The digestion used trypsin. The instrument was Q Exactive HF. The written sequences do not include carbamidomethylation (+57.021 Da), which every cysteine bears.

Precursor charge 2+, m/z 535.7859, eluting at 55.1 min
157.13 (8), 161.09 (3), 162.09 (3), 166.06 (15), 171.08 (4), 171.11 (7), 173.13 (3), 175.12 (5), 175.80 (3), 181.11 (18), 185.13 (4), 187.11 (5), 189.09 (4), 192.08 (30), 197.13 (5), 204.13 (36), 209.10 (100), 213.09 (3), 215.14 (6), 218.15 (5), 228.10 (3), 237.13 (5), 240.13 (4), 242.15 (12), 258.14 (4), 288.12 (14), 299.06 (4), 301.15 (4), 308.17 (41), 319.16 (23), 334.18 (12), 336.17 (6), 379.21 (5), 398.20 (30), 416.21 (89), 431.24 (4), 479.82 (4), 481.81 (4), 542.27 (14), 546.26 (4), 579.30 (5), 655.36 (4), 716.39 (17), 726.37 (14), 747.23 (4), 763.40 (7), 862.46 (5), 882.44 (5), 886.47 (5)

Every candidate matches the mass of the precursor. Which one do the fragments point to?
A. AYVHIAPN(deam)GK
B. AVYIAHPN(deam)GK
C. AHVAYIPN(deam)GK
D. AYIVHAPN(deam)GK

C, peptide AHVAYIPN(deam)GK. Count of matched b and y ions: 5 for A, 6 for B, 10 for C and 4 for D.

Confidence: almost certain
Labelled peaks: 171.11 int VA | 181.11 a2 | 187.11 y2-NH3 | 204.13 y2 | 209.10 b2 | 213.09 int PN(deam) | 237.13 int HV | 301.15 y3-H2O | 308.17 b3 | 319.16 y3 | 334.18 int VAY | 379.21 b4 | 398.20 y4-H2O | 416.21 y4 | 542.27 b5 | 655.36 b6 | 763.40 y7 | 862.46 y8